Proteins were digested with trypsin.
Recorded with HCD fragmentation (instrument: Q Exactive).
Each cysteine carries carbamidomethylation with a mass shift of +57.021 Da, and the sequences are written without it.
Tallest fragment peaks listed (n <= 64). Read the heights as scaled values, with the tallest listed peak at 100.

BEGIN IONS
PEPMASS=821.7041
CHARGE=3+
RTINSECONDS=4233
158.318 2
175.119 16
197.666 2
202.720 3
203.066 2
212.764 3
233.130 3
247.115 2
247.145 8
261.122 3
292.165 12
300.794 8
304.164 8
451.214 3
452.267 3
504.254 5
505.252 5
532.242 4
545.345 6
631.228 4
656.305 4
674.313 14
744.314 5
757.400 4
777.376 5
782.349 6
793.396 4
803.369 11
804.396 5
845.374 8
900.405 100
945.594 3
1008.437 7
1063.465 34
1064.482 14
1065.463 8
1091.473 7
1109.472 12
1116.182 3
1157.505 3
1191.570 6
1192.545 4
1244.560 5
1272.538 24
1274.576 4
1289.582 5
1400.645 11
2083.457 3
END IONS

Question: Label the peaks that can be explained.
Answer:
175.119 y1
203.066 a2
233.130 int. YP-CO
261.122 int. YP
292.165 int. YK
304.164 y2
532.242 y9(2+)
631.228 b5
656.305 y6-H2O
674.313 y6
744.314 b6
782.349 b12(2+)
803.369 y7
845.374 b7
900.405 y8
1008.437 b8
1063.465 y9
1091.473 b9-H2O
1109.472 b9
1191.570 y10
1272.538 b10
1400.645 b11

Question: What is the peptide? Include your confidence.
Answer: DDREDITYTYKYPEGSPEER 99%

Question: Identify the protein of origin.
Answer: Protein-glutamine gamma-glutamyltransferase 2 (Tgm2, Q9WVJ6), residues 434 to 453.

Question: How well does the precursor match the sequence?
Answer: Against the calculated m/z of 821.7031, the error is +1.3 ppm.